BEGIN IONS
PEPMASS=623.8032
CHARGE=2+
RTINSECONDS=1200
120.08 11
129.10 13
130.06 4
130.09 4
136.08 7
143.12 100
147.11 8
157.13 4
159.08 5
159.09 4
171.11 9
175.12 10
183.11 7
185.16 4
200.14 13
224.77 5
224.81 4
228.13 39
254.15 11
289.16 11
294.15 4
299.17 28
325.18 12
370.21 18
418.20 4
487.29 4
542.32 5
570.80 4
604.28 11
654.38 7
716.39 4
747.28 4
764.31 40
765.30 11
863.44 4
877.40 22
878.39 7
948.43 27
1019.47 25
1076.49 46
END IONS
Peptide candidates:
1. (+57.02)-LGAAIC(+57.02)WENR (45%)
2. (+57.02)-IGAAIC(+57.02)WENR (45%)
The I/L forms fit the peaks equally well.
Neutral mass: 1245.592 Da
Annotated peaks under the best match: 175.12 y1 +R, 289.16 y2 +N, 418.20 y3 +E, 604.28 y4 +W, 764.31 y5 +C(+57.02), 877.40 y6 +I, 948.43 y7 +A, 1019.47 y8 +A, 1076.49 y9 +G, 171.11 b1 +(+57.02)-L, 228.13 b2 +G, 299.17 b3 +A, 370.21 b4 +A, 747.28 y5-NH3, 143.12 a1, 200.14 a2, 159.09 immonium W

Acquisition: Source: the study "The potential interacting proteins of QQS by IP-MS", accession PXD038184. Species of origin: Arabidopsis thaliana. The peptides come from proteins digested with trypsin. The fragmentation method was HCD, and the measurements were made on LTQ.